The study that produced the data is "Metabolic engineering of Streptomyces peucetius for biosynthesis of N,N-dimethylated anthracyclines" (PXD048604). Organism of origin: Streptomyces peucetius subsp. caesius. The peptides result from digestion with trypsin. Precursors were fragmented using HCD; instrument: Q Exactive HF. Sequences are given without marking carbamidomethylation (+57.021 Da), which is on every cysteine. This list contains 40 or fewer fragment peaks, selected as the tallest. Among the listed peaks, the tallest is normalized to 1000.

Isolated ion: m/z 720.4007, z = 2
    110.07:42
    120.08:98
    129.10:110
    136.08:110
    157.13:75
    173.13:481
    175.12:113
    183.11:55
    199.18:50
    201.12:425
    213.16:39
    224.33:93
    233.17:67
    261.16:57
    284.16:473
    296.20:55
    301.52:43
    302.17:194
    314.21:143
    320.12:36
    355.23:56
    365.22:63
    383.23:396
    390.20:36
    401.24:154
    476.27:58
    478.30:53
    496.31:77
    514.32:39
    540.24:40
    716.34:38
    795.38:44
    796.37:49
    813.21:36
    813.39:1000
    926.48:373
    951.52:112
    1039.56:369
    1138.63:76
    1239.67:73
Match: SITVIIPSYGYAR - very strong, 99%
Mods: none
Error: +3.4 ppm
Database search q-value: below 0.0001
Species: Streptomyces peucetius
Precursor neutral mass: 1438.787 Da
Order not fixed by the main ion series: S1-I2, S8-A12
Ion assignments:
y7 813.39
a2 173.13
b3-H2O 284.16
b2 201.12
b4-H2O 383.23
y8 926.48
y9 1039.56
b3 302.17
b4 401.24
int ITV 314.21
y1 175.12
Imm-Y 136.08
b5-H2O 496.31
y10 1138.63
y11 1239.67
int ITV-H2O 296.20
b2-H2O 183.11
y7-H2O 795.38
b5 514.32
int VI 213.16
y6 716.34